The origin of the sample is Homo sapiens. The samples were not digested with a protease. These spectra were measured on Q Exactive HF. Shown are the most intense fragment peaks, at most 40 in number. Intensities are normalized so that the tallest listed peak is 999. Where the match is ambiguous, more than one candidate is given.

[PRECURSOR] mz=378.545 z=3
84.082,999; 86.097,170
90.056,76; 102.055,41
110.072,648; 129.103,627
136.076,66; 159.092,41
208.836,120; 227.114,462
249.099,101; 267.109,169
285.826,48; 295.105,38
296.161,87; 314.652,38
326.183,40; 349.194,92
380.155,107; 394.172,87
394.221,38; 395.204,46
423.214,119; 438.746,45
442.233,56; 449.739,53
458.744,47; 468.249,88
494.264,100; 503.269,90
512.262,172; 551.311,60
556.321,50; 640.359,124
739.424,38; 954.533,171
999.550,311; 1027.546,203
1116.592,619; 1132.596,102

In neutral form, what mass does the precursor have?
Using (m/z − 1.00728) × 3, the mass is 1132.613 Da.

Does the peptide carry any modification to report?
No, there is none to report.

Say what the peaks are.
90.056 (y1) | 227.114 (y2) | 326.183 (y3) | 512.262 (y4) | 640.359 (y5) | 739.424 (y6) | 438.746 (y7++) | 503.269 (y8++) | 395.204 (b3) | 1027.546 (b8-NH3) | 423.214 (internal WVH) | 551.311 (internal HVKW) | 84.082 (imm. K-NH3) | 102.055 (imm. E) | 110.072 (imm. H) | 159.092 (imm. W)

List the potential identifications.
KEHVKWVHA
Reliability: 0.99